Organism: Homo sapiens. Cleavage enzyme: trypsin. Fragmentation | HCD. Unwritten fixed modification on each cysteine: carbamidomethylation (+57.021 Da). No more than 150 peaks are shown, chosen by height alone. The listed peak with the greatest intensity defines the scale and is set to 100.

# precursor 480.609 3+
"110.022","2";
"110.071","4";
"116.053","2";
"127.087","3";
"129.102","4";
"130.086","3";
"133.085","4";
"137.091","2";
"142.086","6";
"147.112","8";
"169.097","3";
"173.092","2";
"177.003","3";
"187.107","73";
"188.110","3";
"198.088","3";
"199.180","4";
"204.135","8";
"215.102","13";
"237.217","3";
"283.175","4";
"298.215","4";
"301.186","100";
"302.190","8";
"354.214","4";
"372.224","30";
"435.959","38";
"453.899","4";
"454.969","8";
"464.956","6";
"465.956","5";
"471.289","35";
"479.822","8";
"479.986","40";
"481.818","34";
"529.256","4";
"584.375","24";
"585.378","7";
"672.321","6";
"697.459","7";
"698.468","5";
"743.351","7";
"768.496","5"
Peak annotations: 147.112 y1 +K | 204.135 y2 +G | 301.186 y3 +P | 372.224 y4 +A | 471.289 y5 +V | 584.375 y6 +L | 697.459 y7 +L | 768.496 y8 +A | 215.102 b2 +DV | 672.321 b7 | 743.351 b8 +A | 129.102 y1-H2O | 130.086 y1-NH3 | 283.175 y3-H2O | 354.214 y4-H2O | 187.107 a2 | 169.097 int. AP | 188.110 a2 M+1 | 302.190 y3 M+1 | 585.378 y6 M+1 | 698.468 y7 M+1
Interpretation: DVGSAELALLVAPGK
Reliability: firm
Modified residues: none
Theoretical neutral mass: 1438.8031 Da
Explained intensity: 66%
Precursor neutral mass: 1438.805 Da
Order not shown by the fragments: D1-V2, G3-L7